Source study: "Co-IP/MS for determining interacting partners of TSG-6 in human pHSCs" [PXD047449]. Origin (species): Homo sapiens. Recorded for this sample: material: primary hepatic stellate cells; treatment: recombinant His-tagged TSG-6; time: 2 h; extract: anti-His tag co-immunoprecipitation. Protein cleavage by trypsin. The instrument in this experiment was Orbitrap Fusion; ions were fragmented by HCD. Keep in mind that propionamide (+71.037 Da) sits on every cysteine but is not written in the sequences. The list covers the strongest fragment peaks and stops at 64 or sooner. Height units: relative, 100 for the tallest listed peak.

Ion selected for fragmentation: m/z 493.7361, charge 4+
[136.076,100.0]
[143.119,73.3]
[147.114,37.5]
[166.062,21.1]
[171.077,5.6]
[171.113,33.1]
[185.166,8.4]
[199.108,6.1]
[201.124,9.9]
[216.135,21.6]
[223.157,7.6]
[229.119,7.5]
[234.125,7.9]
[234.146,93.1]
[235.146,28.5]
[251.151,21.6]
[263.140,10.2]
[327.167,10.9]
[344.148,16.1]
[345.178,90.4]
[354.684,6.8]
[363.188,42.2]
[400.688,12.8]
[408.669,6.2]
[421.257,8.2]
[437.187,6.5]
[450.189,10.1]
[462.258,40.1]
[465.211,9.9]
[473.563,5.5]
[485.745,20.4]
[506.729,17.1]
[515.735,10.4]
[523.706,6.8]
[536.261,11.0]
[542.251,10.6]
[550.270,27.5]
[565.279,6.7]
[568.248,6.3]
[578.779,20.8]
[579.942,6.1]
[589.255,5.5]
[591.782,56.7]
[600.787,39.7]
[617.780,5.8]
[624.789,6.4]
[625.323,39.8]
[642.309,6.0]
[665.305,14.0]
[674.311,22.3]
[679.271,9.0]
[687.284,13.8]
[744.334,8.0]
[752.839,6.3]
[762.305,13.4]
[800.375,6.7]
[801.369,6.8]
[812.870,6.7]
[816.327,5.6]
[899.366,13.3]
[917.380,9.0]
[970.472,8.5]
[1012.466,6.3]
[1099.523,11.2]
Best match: AVIHYRDDETM(ox)YVESK
Confidence: 99%
Elemental formula: C85H130N22O30S; Monoisotopic mass: 1970.9044 Da; Precursor error: +5.5 ppm; Matched intensity: 71%; Bonds covered: 10 of 15; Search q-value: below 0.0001; Protein match: Actin-related protein 2/3 complex subunit 2 (ARPC2, O15144); Position in protein: 142-157; Organism: Homo sapiens; Precursor neutral mass: 1970.915 Da
Peaks accounted for:
147.114  y1
234.146  y2
363.188  y3
462.258  y4
625.323  y5
171.113  b2
421.257  b4
970.472  b8
485.745  b8²⁺
1099.523  b9
550.270  b9²⁺
600.787  b10²⁺
674.311  b11²⁺
216.135  y2-H2O
345.178  y3-H2O
591.782  b10-H2O²⁺
665.305  b11-H2O²⁺
143.119  a2
201.124  int(VE-CO)
223.157  int(IH-CO)
229.119  int(VE)
235.146  int(YV-CO)
251.151  int(IH)
263.140  int(YV)
136.076  imm. Y